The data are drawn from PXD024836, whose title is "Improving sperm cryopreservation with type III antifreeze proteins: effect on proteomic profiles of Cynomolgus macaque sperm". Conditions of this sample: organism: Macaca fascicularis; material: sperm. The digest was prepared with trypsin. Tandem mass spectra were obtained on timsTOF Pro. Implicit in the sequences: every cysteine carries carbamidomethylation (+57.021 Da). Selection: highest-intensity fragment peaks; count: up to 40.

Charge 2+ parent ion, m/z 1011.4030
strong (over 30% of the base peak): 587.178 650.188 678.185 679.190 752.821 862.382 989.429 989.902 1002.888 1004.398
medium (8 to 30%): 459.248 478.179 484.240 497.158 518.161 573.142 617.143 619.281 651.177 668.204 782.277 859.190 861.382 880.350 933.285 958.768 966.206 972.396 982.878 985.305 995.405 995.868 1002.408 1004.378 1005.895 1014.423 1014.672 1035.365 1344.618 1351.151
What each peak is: 459.25 y4 | 619.28 y5 +C | 861.38 y7 +NQ | 989.43 y8 +Q | 1344.62 y11 +PSK[Carbamyl] | 752.82 y12++ +C | 518.16 b4 | 678.19 b5 +C | 782.28 b12++ | 972.40 y8-NH3 | 650.19 a5 | 1002.89 precursor-NH3++ | 484.24 int. PSK[Carbamyl]Q
Possible identities:
- DNQCCPSK[Carbamyl]QNQCSQPK (0.40)
Neutral mass: 2020.791 Da